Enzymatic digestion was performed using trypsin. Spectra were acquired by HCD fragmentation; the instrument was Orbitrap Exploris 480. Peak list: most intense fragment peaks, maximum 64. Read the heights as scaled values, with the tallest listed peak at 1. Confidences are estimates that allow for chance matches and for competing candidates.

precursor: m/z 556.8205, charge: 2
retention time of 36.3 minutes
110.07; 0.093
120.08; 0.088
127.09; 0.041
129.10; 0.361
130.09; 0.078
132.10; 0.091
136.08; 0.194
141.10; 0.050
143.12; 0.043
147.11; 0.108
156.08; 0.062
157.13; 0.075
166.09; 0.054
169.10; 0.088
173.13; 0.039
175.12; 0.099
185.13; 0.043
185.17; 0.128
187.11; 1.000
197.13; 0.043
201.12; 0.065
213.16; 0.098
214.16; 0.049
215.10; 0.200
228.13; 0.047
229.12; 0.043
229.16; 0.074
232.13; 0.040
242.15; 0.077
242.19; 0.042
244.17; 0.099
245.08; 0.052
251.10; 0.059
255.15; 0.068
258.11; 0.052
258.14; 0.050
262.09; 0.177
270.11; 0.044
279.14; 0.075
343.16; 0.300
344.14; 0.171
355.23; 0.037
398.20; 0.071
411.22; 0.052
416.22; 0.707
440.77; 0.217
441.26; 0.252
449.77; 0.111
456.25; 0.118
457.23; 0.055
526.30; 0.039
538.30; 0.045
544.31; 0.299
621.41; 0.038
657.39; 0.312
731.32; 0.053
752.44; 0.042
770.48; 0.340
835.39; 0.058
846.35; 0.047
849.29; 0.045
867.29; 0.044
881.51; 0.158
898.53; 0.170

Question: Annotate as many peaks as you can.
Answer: a2+ = 187.11, y4+ = 416.22, y1-H2O+ = 129.10, y7+ = 770.48, y6+ = 657.39, b3+ = 343.16, y5+ = 544.31, y8-NH3++ = 441.26, y8-H2O++ = 440.77, b2+ = 215.10, y8+ = 898.53, y8-NH3+ = 881.51, b4+ = 456.25, y8++ = 449.77, y1+ = 147.11, y1-NH3+ = 130.09, QL internal = 242.15, y4-H2O+ = 398.20, QL-CO internal = 214.16, VQ internal = 228.13, PGD internal = 270.11, IK internal = 242.19, y5-H2O+ = 526.30, QLI internal = 355.23

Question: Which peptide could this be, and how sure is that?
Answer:
#1 DVQLIKPGDK | confident

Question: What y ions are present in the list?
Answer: y1, y4, y5, y6, y7 and y8.

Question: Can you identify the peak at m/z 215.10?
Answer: The peak at m/z 215.10 comes from b2+, that is, the first 2 residues (DV), charge 1+.

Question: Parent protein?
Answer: Large ribosomal subunit protein uL10 (rplp0, Q9PV90), residues 157 to 166.

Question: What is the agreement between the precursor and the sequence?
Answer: Compared with the calculated m/z (556.8191), the error amounts to +2.4 ppm.